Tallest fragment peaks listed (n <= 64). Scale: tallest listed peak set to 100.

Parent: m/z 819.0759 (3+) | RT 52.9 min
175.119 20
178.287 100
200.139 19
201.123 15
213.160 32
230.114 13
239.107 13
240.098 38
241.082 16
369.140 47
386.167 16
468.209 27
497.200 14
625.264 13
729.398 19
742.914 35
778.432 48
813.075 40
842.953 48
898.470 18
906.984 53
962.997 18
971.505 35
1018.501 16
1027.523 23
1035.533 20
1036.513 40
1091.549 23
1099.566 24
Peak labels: 175.119 -> y1 +R | 742.914 -> y14++ | 778.432 -> y15++ +A | 842.953 -> y16++ +E | 906.984 -> y17++ +Q | 971.505 -> y18++ +E | 1035.533 -> y19++ +Q | 1099.566 -> y20++ +Q | 386.167 -> b3 +QEQ | 898.470 -> y17-NH3++ | 962.997 -> y18-NH3++ | 240.098 -> b2-H2O | 241.082 -> b2-NH3 | 369.140 -> b3-NH3 | 497.200 -> b4-NH3 | 625.264 -> b5-H2O | 230.114 -> a2 | 813.075 -> parent-H2O+++ | 201.123 -> internal-VT
Plausible peptides:
#1 QEQQEQEAAELQAVTAIAEGRR, 0.90
Elemental formula: C100H167N33O39
Calculated monoisotopic mass: 2454.2099 Da
Error: -1.6 ppm
Bond coverage: 8 of 21
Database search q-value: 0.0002
Protein's organism: Escherichia coli
Order not shown by the fragments: Q1-E2, A9-R21

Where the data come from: The material is from Escherichia coli. Proteins were cut into peptides with trypsin. Instrument used: Orbitrap Fusion Lumos.